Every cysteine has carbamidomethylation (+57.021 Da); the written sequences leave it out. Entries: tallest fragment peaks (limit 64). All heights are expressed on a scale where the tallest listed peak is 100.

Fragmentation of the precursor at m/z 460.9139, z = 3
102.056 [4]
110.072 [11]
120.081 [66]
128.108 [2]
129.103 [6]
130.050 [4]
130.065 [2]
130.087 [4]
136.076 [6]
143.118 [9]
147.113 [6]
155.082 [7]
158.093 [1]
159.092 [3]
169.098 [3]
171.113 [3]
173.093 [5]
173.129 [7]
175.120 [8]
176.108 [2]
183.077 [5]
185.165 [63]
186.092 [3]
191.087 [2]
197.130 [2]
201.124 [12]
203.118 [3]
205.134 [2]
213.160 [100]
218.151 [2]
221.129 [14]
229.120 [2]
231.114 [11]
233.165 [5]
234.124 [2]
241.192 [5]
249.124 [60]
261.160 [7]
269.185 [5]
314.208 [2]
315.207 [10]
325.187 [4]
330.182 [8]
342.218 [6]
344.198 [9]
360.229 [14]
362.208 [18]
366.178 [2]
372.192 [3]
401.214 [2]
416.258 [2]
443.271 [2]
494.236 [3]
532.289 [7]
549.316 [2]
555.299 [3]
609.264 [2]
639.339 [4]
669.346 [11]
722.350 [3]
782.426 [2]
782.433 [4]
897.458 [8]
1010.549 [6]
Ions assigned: 147.11 -> y1; 218.15 -> y2; 532.29 -> y5; 669.35 -> y6; 782.43 -> y7; 897.46 -> y8; 1010.55 -> y9; 129.10 -> y1-18; 130.09 -> y1-17; 201.12 -> y2-17; 183.08 -> b2-18; 102.06 -> a1; 173.09 -> a2; 110.07 -> imm. H; 159.09 -> imm. W
Ranked matches: {"EAGLIDLHAGWAK": "90%"}
Chemical formula: C63H97N17O18
Precursor mass error: +0.1 ppm
Intensity explained: 16%
Cleavages seen: 7 of 12
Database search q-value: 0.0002
From protein: Phosphoenolpyruvate carboxylase (ppc, A0ABY3Z4W4)
Residues: 519-531
Protein's organism: Streptomyces rimosus
Order not fixed by the main ion series: E1-L4, A9-W11

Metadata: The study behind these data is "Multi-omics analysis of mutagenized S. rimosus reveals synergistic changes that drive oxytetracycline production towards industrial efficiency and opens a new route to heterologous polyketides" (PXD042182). Sample species: Streptomyces rimosus subsp. rimosus. Experimental condition: material: cells. Enzyme: trypsin. Note that the instrument was Q Exactive HF. Multiply charged fragments may be listed at their singly charged m/z, since the data were charge-deconvoluted.